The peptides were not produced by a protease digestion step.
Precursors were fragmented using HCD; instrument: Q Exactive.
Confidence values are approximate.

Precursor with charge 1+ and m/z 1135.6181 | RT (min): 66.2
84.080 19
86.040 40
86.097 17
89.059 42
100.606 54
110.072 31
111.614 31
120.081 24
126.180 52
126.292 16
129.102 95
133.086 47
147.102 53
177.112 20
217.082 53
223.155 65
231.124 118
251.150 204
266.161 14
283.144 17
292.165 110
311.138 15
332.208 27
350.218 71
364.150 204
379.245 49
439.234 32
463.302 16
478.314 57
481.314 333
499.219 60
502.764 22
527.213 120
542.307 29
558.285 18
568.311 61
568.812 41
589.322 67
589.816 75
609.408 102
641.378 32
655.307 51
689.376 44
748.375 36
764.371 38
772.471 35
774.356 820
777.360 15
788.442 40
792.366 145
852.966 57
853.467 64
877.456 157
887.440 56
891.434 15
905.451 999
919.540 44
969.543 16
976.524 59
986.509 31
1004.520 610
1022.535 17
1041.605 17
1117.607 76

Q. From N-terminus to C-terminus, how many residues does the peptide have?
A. 9 residues long.

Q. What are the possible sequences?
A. SEFYKHIVL 0.99

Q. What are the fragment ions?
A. 905.451: b7 | 774.356: b6-H2O | 1004.520: b8 | 481.314: y4 | 364.150: b3 | 251.150: int(HI) | 877.456: a7 | 792.366: b6 | 527.213: b4 | 292.165: int(YK) | 609.408: y5 | 1117.607: precursor-H2O | 350.218: int(HIV) | 223.155: int(HI-CO) | 499.219: a4 | 976.524: a8 | 478.314: int(KHIV) | 887.440: b7-H2O | 217.082: b2 | 655.307: b5 | 379.245: int(KHI) | 919.540: y7 | 764.371: a6 | 772.471: y6 | 439.234: int(FYK) | 986.509: b8-H2O | 110.072: Imm-H | 542.307: int(YKHI) | 120.081: Imm-F | 84.080: Imm-K-NH3 | 86.097: Imm-L/I | 283.144: int(FY-CO) | 463.302: y4-H2O | 311.138: int(FY) | 266.161: int(KH)

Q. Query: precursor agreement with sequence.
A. Theoretical m/z 1135.6146; mass error +3.1 ppm.